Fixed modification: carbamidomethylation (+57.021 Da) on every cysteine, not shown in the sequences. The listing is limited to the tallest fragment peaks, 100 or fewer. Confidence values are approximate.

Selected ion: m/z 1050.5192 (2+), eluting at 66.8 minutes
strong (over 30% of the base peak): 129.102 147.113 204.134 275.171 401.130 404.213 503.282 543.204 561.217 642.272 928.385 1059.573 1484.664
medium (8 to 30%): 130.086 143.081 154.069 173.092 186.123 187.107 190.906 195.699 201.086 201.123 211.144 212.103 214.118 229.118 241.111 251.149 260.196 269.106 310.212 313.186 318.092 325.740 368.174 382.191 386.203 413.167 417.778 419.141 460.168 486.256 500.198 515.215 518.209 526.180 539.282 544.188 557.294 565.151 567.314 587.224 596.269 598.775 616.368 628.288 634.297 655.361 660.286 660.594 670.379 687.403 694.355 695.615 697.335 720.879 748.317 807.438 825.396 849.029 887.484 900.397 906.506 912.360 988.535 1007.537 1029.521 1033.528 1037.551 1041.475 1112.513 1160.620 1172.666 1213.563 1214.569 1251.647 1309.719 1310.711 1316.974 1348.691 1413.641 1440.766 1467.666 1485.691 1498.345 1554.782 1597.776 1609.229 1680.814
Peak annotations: [(147.113, "y(1)"), (204.134, "y(2)"), (275.171, "y(3)"), (404.213, "y(4)"), (503.282, "y(5)"), (616.368, "y(6)"), (687.403, "y(7)"), (887.484, "y(9)"), (988.535, "y(10)"), (1059.573, "y(11)"), (1172.666, "y(12)"), (1309.719, "y(13)"), (655.361, "y(13)^2"), (1440.766, "y(14)"), (720.879, "y(14)^2"), (143.081, "b(1)"), (460.168, "b(4)"), (561.217, "b(5)"), (660.286, "b(6)"), (928.385, "b(8)"), (1041.475, "b(9)"), (1112.513, "b(10)"), (1213.563, "b(11)"), (1413.641, "b(13)"), (1484.664, "b(14)"), (1597.776, "b(15)"), (129.102, "y(1)-H2O"), (130.086, "y(1)-NH3"), (186.123, "y(2)-H2O"), (187.107, "y(2)-NH3"), (386.203, "y(4)-H2O"), (486.256, "y(5)-NH3"), (670.379, "y(7)-NH3"), (212.103, "b(2)-H2O"), (543.204, "b(5)-H2O"), (642.272, "b(6)-H2O"), (173.092, "internal AT"), (201.086, "internal AE"), (201.123, "internal TV"), (229.118, "internal VE"), (241.111, "internal MH-CO"), (251.149, "internal HL"), (269.106, "internal MH"), (318.092, "internal SDD"), (368.174, "internal VMH"), (382.191, "internal MHL"), (419.141, "internal SDDT"), (1214.569, "b(11) isotope")]
Candidate sequences:
#1 [+43.0058]-VSDDTVMHLATAEALVEAGK - 0.99
Calculated mass: 2099.0205 Da | Cleavages seen: 16 of 19 | Source protein: ADP-ribosylhydrolase ARH1 (ADPRH, P54922) | Protein positions: 53-72 | Organism: Homo sapiens | Measured neutral mass: 2099.024 Da | Residues whose order the peaks leave open: S2-D4, A12-E13

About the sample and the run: Origin (species): Homo sapiens. Sample details: clinical group: histologically normal; time: adult; material: monocytes; extract: basic reversed-phase peptide fractionation; method: basic reversed-phase fractionation, LTQ Orbitrap Elite; fraction: 08. The proteins were cleaved with trypsin. Ions fragmented via HCD.